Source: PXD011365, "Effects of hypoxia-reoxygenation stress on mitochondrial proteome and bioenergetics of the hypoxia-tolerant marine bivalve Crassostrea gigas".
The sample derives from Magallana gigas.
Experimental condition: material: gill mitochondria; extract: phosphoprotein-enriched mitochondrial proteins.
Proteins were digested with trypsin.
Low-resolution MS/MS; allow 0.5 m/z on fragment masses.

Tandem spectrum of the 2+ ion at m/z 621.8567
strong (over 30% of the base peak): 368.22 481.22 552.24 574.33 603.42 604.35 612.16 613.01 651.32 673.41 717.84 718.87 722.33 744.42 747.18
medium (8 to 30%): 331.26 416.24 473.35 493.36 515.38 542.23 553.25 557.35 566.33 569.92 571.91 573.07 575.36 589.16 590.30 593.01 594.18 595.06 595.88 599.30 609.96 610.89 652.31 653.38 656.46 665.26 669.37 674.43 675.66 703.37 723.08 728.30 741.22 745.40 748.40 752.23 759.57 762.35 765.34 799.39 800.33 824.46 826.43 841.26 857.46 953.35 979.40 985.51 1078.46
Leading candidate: EQQLAVTNIVK, 0.99
Intensity explained: 38%
Bonds covered: 6 of 10
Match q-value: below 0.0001
Observed mass: 1241.699 Da
Residues whose order the peaks leave open: E1-Q2, N8-K11
Peak annotations: y4 = 473.35; y5 = 574.33; y6 = 673.41; y7 = 744.42; y8 = 857.46; y9 = 985.51; y9++ = 493.36; b6 = 669.37; b3-H2O = 368.22; b4-H2O = 481.22; b5-H2O = 552.24; b6-H2O = 651.32; b9-H2O = 979.40; b10-H2O = 1078.46; y10++ or y5-NH3 = 557.35; y5 isotope = 575.36; y6 isotope = 674.43; y7 isotope = 745.40